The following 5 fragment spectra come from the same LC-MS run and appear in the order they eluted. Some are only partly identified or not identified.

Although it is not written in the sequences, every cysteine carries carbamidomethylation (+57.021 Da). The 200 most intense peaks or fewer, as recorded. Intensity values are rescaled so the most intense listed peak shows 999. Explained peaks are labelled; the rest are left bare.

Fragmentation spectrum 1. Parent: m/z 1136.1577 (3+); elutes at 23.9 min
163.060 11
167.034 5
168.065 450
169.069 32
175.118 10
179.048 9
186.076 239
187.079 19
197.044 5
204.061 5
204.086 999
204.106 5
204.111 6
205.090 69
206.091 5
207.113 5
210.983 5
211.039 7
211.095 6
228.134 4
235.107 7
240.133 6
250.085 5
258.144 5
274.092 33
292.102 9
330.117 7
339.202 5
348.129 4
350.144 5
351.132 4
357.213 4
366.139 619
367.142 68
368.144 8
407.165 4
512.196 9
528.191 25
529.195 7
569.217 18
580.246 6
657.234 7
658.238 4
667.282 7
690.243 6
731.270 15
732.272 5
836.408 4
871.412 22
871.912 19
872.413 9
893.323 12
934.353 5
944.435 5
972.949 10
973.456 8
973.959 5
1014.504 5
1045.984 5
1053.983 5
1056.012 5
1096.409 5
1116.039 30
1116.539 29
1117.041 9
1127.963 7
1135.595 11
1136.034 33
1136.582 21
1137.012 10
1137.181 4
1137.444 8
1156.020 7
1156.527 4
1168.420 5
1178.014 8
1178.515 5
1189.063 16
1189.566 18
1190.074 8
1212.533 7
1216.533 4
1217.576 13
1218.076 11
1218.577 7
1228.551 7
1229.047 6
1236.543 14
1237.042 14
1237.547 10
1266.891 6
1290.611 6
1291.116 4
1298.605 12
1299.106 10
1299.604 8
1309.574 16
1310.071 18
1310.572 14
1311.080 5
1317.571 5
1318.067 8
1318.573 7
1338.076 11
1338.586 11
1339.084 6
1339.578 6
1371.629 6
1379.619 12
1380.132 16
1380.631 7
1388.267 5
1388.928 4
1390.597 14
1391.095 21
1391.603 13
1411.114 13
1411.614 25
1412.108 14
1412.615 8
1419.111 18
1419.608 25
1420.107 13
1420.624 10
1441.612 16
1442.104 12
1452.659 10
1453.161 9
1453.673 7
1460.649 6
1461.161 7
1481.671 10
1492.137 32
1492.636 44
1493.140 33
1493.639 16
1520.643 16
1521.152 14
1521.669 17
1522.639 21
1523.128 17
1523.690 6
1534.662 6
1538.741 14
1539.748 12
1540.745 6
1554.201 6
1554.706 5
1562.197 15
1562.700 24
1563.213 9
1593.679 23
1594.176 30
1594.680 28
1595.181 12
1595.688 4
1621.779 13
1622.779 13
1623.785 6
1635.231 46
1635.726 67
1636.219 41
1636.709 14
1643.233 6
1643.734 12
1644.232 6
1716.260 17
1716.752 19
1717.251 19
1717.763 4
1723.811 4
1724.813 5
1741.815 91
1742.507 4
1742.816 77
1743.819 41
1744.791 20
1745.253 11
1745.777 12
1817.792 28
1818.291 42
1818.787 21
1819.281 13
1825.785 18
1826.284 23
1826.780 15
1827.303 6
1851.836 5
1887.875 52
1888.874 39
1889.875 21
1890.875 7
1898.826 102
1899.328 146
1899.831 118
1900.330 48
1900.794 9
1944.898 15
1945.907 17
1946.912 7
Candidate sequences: unidentified

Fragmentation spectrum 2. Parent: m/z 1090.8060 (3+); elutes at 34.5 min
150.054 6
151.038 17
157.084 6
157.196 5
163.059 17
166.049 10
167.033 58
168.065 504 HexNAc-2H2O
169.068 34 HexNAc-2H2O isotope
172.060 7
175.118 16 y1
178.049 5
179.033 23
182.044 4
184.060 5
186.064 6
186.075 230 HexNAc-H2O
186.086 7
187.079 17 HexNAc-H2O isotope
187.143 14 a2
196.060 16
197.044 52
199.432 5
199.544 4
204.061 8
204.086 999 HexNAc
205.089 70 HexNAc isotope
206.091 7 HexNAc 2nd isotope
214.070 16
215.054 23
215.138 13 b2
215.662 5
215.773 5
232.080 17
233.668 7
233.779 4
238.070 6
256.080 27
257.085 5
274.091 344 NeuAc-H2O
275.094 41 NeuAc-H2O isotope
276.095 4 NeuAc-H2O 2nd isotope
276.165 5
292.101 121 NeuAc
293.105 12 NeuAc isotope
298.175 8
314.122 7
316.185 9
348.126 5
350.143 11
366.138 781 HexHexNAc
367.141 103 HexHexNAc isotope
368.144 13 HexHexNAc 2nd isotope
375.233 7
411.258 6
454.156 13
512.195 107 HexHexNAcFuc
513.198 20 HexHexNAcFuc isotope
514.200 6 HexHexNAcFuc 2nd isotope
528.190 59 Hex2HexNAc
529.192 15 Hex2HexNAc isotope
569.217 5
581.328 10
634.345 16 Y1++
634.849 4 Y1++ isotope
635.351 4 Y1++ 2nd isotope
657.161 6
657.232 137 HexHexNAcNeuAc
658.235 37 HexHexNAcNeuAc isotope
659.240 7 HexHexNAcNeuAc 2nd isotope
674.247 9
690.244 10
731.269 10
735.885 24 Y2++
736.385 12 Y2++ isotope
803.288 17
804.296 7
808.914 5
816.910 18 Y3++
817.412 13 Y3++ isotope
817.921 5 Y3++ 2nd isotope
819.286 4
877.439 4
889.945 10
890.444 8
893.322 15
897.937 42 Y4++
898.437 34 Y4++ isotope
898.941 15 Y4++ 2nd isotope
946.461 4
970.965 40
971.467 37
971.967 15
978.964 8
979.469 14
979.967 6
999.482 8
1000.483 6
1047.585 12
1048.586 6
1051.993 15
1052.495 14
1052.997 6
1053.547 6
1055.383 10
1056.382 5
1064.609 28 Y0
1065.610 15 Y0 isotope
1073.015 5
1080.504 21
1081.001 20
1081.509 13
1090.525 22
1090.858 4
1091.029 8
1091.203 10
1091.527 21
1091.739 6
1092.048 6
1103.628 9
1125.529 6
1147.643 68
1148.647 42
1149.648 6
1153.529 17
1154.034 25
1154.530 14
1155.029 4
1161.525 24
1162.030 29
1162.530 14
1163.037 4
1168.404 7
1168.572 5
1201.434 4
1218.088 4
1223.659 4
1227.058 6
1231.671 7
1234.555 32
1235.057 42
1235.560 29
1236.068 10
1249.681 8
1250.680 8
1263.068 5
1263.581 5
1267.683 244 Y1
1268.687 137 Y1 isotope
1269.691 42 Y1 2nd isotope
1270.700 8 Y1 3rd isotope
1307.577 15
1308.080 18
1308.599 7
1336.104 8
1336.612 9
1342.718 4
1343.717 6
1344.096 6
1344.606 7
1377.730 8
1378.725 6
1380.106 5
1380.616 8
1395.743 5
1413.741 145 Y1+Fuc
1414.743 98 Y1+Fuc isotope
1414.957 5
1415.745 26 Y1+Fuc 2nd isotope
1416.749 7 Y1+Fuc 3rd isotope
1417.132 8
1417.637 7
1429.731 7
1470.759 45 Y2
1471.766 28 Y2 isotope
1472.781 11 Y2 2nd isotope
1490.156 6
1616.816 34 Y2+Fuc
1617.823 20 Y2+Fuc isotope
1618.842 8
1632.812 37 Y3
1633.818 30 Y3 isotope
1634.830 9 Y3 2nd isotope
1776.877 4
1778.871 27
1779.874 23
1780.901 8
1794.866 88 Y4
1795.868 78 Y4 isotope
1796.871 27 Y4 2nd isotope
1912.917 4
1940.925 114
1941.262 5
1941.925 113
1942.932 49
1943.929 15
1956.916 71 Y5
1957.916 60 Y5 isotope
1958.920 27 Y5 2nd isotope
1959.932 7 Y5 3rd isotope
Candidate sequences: {"TLTLFNVTR, glycosylated (about 2206 Da of glycan, composition uncertain)": "high"}

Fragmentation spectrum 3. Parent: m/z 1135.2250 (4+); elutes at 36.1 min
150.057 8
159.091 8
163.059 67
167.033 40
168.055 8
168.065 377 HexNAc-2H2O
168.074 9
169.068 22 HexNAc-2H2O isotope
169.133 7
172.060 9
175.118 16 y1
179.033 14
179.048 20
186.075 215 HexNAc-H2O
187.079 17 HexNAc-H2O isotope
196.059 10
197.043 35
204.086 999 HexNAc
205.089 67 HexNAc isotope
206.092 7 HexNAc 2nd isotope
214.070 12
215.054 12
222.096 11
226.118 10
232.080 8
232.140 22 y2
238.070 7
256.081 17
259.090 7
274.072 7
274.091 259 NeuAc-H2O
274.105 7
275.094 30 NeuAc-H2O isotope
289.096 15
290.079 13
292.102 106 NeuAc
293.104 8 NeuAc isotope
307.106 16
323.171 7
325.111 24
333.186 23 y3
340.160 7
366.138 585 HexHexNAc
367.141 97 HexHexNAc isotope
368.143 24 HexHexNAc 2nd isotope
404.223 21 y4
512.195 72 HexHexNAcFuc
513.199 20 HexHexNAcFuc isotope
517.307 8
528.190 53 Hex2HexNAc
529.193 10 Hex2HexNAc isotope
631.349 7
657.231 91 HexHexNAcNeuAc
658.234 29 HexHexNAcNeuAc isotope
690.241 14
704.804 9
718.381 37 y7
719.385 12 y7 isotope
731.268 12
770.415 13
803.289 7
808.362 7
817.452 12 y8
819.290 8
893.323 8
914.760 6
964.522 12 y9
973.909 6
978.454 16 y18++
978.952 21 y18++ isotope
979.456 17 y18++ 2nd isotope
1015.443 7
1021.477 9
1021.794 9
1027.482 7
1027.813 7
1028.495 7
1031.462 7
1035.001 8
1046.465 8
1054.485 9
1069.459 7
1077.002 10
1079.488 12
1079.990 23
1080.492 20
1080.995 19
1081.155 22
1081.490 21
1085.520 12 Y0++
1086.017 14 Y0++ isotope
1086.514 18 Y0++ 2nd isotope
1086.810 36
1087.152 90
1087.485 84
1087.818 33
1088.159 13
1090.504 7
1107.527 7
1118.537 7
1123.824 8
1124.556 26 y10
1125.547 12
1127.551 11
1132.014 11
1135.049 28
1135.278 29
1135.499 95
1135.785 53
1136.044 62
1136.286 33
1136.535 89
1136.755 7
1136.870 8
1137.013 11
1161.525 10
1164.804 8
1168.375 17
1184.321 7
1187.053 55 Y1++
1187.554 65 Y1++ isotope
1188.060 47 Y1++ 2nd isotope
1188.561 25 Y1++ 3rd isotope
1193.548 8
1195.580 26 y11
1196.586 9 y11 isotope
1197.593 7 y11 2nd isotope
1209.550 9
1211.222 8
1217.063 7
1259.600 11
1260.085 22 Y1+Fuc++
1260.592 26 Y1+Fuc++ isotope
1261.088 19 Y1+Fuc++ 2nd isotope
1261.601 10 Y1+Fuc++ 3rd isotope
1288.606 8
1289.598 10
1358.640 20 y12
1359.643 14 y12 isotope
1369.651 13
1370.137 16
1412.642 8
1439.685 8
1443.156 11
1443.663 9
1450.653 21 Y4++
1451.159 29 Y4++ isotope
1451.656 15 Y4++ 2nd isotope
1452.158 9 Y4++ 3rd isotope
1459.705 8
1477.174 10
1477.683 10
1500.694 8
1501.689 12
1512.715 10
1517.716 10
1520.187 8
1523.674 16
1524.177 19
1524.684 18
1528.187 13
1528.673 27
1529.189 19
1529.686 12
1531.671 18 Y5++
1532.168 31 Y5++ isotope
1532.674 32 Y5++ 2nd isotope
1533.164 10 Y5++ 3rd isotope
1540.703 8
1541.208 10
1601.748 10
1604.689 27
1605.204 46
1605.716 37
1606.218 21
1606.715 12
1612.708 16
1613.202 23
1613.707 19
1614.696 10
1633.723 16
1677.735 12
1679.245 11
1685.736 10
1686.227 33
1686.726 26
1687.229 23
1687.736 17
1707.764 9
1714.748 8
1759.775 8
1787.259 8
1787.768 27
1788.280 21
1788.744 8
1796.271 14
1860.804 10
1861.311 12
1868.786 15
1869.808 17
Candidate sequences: {"ITPNNNGTYACFVSNLATGR plus an N-glycan near 2368 Da; its composition is open": "high"}

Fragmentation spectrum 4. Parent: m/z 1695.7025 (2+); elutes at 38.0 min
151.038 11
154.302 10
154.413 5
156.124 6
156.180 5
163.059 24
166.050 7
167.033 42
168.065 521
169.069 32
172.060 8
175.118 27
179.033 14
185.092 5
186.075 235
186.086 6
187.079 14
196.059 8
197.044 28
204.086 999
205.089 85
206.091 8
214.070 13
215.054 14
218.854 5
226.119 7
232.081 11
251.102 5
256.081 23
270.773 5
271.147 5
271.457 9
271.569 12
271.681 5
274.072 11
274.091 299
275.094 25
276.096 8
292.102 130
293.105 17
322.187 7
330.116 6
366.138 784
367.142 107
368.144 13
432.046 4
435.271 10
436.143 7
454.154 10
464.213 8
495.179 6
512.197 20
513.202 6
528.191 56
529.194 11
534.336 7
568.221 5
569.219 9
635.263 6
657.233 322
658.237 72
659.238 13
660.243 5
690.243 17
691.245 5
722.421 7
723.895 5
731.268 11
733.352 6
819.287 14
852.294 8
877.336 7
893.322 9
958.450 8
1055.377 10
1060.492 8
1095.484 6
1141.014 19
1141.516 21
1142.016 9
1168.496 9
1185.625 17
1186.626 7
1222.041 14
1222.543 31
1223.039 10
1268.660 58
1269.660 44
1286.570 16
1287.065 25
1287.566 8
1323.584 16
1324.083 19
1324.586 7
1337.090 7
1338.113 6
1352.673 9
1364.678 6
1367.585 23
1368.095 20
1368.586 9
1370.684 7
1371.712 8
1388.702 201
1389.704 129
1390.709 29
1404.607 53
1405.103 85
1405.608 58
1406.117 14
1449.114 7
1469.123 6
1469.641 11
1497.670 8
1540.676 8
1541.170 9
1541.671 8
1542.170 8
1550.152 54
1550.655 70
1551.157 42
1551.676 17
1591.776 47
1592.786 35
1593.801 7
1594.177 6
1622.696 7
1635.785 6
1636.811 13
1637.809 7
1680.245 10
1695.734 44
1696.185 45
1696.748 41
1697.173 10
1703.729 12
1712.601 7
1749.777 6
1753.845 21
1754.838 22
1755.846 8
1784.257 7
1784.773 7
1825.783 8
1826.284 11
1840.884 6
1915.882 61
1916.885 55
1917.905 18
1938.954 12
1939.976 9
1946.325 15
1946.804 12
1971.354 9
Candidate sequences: no reliable match

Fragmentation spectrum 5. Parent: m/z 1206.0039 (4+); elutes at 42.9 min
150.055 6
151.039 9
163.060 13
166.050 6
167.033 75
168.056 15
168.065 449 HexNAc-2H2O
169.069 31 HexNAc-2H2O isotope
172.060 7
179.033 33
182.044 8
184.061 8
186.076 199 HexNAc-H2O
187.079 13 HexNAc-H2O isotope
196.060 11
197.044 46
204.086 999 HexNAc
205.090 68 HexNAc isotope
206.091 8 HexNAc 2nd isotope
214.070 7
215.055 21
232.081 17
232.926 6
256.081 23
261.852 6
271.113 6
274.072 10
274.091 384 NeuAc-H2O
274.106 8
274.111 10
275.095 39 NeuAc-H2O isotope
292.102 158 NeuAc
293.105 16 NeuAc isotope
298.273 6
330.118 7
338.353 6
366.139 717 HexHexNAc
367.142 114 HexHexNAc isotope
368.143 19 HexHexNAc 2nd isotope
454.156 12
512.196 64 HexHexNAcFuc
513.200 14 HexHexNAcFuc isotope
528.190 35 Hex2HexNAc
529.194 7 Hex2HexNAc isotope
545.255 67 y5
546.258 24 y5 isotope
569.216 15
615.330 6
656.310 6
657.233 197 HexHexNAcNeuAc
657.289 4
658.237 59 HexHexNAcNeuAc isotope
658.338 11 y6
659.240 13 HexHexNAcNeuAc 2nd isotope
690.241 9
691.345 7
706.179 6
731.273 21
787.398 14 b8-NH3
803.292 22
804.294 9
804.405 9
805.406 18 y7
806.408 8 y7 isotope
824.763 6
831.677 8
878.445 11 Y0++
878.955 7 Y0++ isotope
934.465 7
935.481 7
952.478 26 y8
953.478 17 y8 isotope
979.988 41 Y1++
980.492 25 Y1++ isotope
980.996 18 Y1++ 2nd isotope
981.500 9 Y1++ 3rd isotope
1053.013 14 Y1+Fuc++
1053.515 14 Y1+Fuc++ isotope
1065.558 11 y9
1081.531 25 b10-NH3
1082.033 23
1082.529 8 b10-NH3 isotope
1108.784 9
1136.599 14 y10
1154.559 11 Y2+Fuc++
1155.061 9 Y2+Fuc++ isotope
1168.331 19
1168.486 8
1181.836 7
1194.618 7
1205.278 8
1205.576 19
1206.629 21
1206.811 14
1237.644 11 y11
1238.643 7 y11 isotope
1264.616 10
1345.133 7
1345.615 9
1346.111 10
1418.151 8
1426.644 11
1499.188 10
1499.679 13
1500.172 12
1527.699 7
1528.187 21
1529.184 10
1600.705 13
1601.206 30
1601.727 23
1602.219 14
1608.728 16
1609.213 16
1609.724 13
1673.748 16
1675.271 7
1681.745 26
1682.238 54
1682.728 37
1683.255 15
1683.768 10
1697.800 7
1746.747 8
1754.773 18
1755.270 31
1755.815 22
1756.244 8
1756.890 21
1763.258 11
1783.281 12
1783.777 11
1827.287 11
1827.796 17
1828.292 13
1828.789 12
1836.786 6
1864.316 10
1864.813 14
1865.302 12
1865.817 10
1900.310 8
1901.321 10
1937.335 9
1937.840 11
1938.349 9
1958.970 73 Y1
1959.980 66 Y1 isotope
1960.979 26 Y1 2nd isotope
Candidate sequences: {"YLGNATAIFFLPDEGK plus an N-glycan near 3065 Da; its composition is open": "high"}

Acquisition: The protease here was trypsin. Fragmented using HCD.